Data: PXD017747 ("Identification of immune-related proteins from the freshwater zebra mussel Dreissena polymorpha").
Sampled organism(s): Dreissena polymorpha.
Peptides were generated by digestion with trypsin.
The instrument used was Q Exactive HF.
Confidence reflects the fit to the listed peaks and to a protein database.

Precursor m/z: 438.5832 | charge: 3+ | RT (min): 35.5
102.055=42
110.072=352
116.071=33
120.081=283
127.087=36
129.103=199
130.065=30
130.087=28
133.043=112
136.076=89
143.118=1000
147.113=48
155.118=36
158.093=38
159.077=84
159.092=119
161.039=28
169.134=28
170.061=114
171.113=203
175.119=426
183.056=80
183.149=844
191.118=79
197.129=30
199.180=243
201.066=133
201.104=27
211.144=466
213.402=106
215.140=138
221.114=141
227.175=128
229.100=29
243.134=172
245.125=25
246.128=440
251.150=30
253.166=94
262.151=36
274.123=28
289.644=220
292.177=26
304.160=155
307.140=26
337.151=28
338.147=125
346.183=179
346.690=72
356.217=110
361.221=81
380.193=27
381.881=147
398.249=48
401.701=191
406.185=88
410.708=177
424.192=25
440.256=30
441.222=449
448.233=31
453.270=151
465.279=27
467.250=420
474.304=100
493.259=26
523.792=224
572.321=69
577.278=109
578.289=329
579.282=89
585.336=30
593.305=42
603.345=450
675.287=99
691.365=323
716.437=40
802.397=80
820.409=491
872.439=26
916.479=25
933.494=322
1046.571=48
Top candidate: AVPLIELHHER (confidence 0.99)
Mods: none; Calculated mass: 1312.7252 Da; Error: +2.0 ppm; Bond coverage: 9 of 10; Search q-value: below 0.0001; Protein: K Homology domain-containing protein (DPMN_083149, A0A9D4BAU4); Residues: 53-63; Residues the ladder does not order: A1-V2
Fragment matches:
m/z 175.12: y1 +R
m/z 304.16: y2 +E
m/z 441.22: y3 +H
m/z 221.11: y3(2+)
m/z 289.64: y4(2+) +H
m/z 691.37: y5 +L
m/z 346.18: y5(2+)
m/z 820.41: y6 +E
m/z 410.71: y6(2+)
m/z 933.49: y7 +I
m/z 467.25: y7(2+)
m/z 1046.57: y8 +L
m/z 523.79: y8(2+)
m/z 572.32: y9(2+) +P
m/z 381.88: y9(3+)
m/z 171.11: b2 +AV
m/z 158.09: y1-NH3
m/z 424.19: y3-NH3
m/z 802.40: y6-H2O
m/z 401.70: y6-H2O(2+)
m/z 143.12: a2
m/z 169.13: int(VP-CO)
m/z 183.15: int(PL-CO)
m/z 197.13: int(VP)
m/z 199.18: int(LI-CO)
m/z 211.14: int(PL)
m/z 215.14: int(IE-CO)
m/z 227.18: int(LI)
m/z 243.13: int(IE)
m/z 251.15: int(LH)
m/z 356.22: int(LIE)
m/z 380.19: int(ELH)
m/z 453.27: int(PLIE)
m/z 102.06: imm. E
m/z 110.07: imm. H